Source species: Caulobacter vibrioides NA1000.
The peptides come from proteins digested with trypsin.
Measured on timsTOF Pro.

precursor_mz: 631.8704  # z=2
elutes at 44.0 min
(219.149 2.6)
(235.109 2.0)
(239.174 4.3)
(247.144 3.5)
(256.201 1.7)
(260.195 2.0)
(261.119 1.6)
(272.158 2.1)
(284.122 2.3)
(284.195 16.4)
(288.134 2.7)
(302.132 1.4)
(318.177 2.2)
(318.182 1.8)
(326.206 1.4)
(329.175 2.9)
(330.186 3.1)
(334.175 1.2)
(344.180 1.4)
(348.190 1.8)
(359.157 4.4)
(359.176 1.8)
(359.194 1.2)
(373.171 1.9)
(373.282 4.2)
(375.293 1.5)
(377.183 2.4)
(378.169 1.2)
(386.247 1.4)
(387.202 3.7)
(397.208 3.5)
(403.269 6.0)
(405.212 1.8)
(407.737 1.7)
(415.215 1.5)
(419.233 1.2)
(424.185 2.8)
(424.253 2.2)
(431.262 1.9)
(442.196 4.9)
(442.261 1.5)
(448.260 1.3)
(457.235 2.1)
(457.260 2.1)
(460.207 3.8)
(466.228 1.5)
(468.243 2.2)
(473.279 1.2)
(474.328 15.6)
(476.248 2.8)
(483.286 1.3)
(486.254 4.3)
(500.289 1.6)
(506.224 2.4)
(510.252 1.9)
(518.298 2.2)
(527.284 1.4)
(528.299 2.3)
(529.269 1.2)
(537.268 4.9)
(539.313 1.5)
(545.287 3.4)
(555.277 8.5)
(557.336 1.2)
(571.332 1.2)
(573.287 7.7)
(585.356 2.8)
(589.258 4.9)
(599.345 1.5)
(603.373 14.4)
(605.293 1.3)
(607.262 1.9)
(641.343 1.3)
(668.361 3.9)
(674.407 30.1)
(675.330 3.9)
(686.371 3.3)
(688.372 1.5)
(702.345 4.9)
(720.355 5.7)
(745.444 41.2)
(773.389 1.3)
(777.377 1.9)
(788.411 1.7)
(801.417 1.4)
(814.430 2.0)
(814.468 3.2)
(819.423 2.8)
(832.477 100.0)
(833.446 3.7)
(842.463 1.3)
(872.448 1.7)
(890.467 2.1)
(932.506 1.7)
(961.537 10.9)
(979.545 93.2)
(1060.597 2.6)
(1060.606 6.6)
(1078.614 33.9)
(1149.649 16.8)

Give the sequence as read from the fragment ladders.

The precursor appears at m/z 631.8704 with charge 2+; its neutral mass is 1261.726 Da.

y series | from C-terminus | start H2O + H+ (19.018):
y2 260.195: +241.177 = a gap (could be K + L/I, in either order)
y3 373.282: +113.087 = L/I
y4 474.328: +101.046 = T
y5 603.373: +129.045 = E
y6 674.407: +71.034 = A
y7 745.444: +71.037 = A
y8 832.477: +87.033 = S
y9 979.545: +147.068 = F
y10 1078.614: +99.069 = V
y11 1149.649: +71.035 = A
Last y ion to whole peptide (MH+): 113.08 = L/I

Stepping through the b ions from the N-terminus, beginning from a proton (1.007):
b(n) 284.195: +283.188 = a gap that this step does not resolve
b(n) 431.262: +147.067 = F
b(n) 518.298: +87.036 = S
b(n) 890.467: +372.169 = a mass that would fit W + W
From the last b ion to the whole peptide (MH+, less water): 354.26 = a gap that this step does not resolve

Partial sequence: LAVFSAAETL(241.177 Da). Leu and Ile weigh the same, so both are written L.

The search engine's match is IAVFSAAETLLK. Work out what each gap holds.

- LK: calculated 241.179, observed 241.177
The peptide's calculated mass is 1261.728 Da.

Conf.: confident
Annotated peaks: 219.15 (internal VF-CO), 235.11 (internal FS), 247.14 (internal VF), 256.20 (a3), 260.20 (y2), 284.12 (internal AET-H2O), 284.20 (b3), 302.13 (internal AET), 318.18 (internal AVF), 334.18 (internal VFS), 344.18 (internal ETL), 359.16 (internal SAAE), 373.17 (internal AAET), 373.28 (y3), 377.18 (internal FSAA), 403.27 (a4), 405.21 (internal AVFS), 407.74 (y8-H2O²⁺), 431.26 (b4), 474.33 (y4), 500.29 (b5-H2O), 518.30 (b5), 585.36 (y5-H2O), 603.37 (y5), 674.41 (y6), 745.44 (y7), 814.47 (y8-H2O), 832.48 (y8), 872.45 (b9-H2O), 890.47 (b9), 961.54 (y9-H2O), 979.55 (y9), 1060.61 (y10-H2O), 1078.61 (y10), 1149.65 (y11)